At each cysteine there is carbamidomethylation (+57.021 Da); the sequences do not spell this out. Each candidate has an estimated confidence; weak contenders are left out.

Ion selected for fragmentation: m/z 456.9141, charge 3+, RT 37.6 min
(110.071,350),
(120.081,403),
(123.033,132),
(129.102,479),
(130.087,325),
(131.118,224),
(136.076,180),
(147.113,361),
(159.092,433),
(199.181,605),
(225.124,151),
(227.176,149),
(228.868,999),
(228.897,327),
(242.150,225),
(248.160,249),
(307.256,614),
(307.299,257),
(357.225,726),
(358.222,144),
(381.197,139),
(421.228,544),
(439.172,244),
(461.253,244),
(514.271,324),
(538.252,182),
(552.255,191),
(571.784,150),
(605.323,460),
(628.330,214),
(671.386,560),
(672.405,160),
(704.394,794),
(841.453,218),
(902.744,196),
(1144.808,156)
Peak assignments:
y1 +K	147.11
y2 +T	248.16
y6	605.32
y7 +V	704.39
y8 +H	841.45
y8++	421.23
y9++ +W	514.27
y10++ +D	571.78
y11++ +L	628.33
b2 +IL	227.18
y1-H2O	129.10
y1-NH3	130.09
a2	199.18
int(DWH)	439.17
int(LDWH)	552.26
H immonium	110.07
W immonium	159.09
Possible identities:
1. ILDWHVANTATK [0.99]
PTMs: none
Molecular formula: C62H97N17O18
Calculated mass: 1367.7197 Da
Cleavages seen: 8 of 11
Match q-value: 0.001
Neutral mass: 1367.720 Da
Residues the ladder does not order: A7-A10

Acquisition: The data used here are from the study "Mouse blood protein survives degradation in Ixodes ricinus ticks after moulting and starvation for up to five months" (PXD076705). Sample from Ixodes ricinus. Experimental condition: material: whole tick protein extract (pooled ticks). Digest: trypsin. Spectra from Q Exactive HF, fragmentation method HCD.